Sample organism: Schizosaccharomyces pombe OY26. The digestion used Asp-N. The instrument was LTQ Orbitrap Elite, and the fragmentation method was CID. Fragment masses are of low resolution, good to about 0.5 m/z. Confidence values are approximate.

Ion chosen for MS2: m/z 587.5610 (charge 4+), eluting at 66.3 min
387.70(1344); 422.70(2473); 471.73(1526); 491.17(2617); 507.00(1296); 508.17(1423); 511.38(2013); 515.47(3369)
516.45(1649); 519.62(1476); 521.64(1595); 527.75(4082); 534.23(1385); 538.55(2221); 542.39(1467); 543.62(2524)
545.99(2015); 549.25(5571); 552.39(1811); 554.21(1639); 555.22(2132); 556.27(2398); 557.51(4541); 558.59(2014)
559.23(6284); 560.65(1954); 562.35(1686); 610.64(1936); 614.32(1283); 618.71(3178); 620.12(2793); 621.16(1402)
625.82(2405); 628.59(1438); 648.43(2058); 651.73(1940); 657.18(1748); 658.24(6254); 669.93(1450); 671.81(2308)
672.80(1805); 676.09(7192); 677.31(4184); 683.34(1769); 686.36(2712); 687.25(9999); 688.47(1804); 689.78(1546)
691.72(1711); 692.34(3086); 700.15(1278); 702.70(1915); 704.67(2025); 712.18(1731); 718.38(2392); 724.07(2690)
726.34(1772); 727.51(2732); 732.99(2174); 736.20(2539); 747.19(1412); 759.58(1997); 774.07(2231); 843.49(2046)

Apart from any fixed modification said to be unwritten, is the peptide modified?
Yes, it bears carbamidomethylation on C7 and carbamidomethylation on C20.

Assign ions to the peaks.
557.51  b9 2+
491.17  y4

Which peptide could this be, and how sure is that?
DRVRELC[Carbamidomethyl]IAKASSQEILKAC[Carbamidomethyl]
Reliability: 99%
Also possible: none close

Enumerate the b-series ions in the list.
b9.

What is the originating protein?
Probable cysteine--tRNA ligase (SPAC29E6.06c, Q09860), residues 599 to 618.